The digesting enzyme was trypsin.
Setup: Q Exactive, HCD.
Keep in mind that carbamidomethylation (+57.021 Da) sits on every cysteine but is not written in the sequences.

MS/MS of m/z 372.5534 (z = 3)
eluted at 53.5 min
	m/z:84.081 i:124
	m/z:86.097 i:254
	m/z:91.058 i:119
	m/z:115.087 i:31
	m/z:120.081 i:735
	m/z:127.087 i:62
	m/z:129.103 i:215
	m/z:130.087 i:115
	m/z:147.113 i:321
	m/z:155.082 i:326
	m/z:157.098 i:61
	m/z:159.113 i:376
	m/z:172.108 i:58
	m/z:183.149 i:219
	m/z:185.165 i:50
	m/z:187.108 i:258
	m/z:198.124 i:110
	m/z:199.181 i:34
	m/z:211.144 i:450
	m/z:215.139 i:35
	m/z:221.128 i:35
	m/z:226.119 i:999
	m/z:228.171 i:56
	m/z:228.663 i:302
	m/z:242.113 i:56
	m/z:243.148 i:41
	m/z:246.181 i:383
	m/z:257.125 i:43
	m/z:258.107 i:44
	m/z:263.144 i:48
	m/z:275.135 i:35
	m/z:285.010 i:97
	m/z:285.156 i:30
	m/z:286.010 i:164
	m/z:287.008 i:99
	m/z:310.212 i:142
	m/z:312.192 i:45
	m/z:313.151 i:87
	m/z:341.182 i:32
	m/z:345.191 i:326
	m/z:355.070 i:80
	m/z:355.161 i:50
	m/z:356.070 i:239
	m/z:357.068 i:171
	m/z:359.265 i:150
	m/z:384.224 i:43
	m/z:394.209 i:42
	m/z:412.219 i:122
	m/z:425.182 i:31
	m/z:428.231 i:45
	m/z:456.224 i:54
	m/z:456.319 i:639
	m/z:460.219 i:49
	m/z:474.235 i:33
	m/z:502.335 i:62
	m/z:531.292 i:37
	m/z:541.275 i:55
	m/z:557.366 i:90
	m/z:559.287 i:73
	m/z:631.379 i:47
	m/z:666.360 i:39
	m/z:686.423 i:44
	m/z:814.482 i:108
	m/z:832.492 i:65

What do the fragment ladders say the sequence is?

The neutral mass of the precursor (m/z 372.5534, 3+) is 1114.638 Da.

The y series goes from the C-terminus, and its starting value is water plus a proton (19.018):
y1 147.113: +128.095 = K
y2 246.181: +99.068 = V
y3 359.265: +113.084 = L/I
y4 456.319: +97.054 = P
y5 557.366: +101.047 = T
y? 832.492: +275.126 = perhaps F + Q, or K + M(+15.99) (order unknown)
Subtracting the last y ion from MH+: 283.15 = unidentified residues

The b series goes from the N-terminus, and its starting value is a proton (1.007):
b2 187.108: +186.101 = perhaps S + V (order unknown)
b4 341.182: +154.074 = perhaps G + P (order unknown)
b5 412.219: +71.037 = A
b6 559.287: +147.068 = F

From b 187.108, y 832.492 and the neutral mass: 97.05 = P
From b 341.182, y 832.492 and the neutral mass: 57.02 = G

The steps fix (186.101 Da)PGAFTPLVK, where a mass stands for residues that they leave open. Each L may be isoleucine.

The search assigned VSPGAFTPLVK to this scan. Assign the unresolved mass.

186.101 = VS (calculated 186.100)
The peptide's calculated mass is 1114.639 Da.

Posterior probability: 0.99
Peaks accounted for:
m/z 84.08: immonium K-17
m/z 86.10: immonium L/I
m/z 120.08: immonium F
m/z 127.09: internal-PG-28
m/z 129.10: y1-18
m/z 130.09: y1-17
m/z 147.11: y1
m/z 155.08: internal-PG
m/z 159.11: a2
m/z 183.15: internal-PL-28
m/z 187.11: b2
m/z 211.14: internal-PL
m/z 226.12: internal-PGA
m/z 228.17: y2-18
m/z 228.66: y4(2+)
m/z 242.11: internal-SPG
m/z 246.18: y2
m/z 310.21: internal-PLV
m/z 312.19: internal-TPL
m/z 313.15: internal-SPGA
m/z 341.18: b4
m/z 359.27: y3
m/z 384.22: a5
m/z 394.21: b5-18
m/z 412.22: b5
m/z 456.32: y4
m/z 474.24: internal-PGAFT
m/z 531.29: a6
m/z 541.28: b6-18
m/z 557.37: y5
m/z 559.29: b6
m/z 686.42: y6-18
m/z 814.48: y8-18
m/z 832.49: y8